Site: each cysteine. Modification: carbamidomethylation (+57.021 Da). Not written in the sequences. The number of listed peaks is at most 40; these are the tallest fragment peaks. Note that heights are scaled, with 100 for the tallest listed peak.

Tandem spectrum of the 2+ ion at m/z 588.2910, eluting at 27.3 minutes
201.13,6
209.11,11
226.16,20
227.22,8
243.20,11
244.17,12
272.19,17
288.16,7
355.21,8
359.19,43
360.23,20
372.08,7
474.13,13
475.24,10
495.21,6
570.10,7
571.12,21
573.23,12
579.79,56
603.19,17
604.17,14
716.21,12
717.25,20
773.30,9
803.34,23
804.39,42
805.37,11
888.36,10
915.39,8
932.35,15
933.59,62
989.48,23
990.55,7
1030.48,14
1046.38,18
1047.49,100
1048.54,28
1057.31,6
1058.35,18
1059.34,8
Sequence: SVTDSIASHMK
Confidence: highly likely
Alternatives: none
Modifications: none | Precursor mass error: +1.9 ppm | Backbone bonds with an ion: 4 of 10 | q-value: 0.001 | Taxon: Bacillus subtilis | Precursor neutral mass: 1174.567 Da
Matched peaks: b_3 288.16 | y_9++ 495.21 | y_5 573.23 | b_6 603.19 | y_7 773.30 | y_8 888.36 | y_9 989.48 | y_9 M+1 990.55

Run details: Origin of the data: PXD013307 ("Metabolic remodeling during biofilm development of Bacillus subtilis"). Sample species: Bacillus subtilis subsp. subtilis NCIB 3610 = ATCC 6051 = DSM 10. Conditions of this sample: strain: NCIB 3610; material: pellicle biofilm cells; time: 32 h. Enzyme: trypsin. Precursor fragmentation: HCD. Low-resolution MS/MS; allow 0.5 m/z on fragment masses.